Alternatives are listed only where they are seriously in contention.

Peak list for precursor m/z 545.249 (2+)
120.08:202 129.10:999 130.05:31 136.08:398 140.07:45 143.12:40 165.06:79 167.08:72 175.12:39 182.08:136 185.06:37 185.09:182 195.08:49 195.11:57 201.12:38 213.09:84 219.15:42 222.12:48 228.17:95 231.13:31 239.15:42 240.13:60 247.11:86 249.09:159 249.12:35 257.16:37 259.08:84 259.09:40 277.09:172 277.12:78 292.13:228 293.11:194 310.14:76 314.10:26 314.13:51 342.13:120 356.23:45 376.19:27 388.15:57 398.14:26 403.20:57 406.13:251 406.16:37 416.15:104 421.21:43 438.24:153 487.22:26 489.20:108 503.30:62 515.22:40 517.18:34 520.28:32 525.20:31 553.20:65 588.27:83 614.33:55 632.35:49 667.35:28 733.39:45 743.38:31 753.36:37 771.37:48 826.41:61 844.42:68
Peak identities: y1 182.08 | y2 310.14 | y3 438.24 | b2 277.09 | b3 406.13 | b4 553.20 | y2-H2O 292.13 | y2-NH3 293.11 | y3-NH3 421.21 | y4-NH3 520.28 | y5-NH3 667.35 | b2-CH4SO 213.09 | b2-H2O 259.08 | b3-CH4SO 342.13 | b4-CH4SO 489.20 | b5-CH4SO 588.27 | a2 249.09 | a4 525.20 | int VKQ 356.23 | int EFV 376.19 | int EEF-H2O 388.15 | int EEF 406.16 | int FVKQ 503.30 | F immonium 120.08 | Y immonium 136.08
Call: M(ox)EEFVKQY 99%
PTMs: oxidation on M1
Share of listed intensity explained: 49%
Backbone bonds with an ion: 6 of 7
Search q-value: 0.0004
From protein: LIM and cysteine-rich domains protein 1 (LMCD1, Q9NZU5)
Position in protein: 182-189
Protein's organism: Homo sapiens
Residues the ladder does not order: M1-E2

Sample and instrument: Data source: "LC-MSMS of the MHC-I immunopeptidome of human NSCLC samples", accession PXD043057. This one is from Homo sapiens. Sample conditions: material: lung tumor tissue; clinical group: non-small cell lung carcinoma; extract: MHC class I immunoprecipitation (W6/32), eluted peptides. These peptides were analyzed without prior protease digestion. Acquisition was done on orbitrap.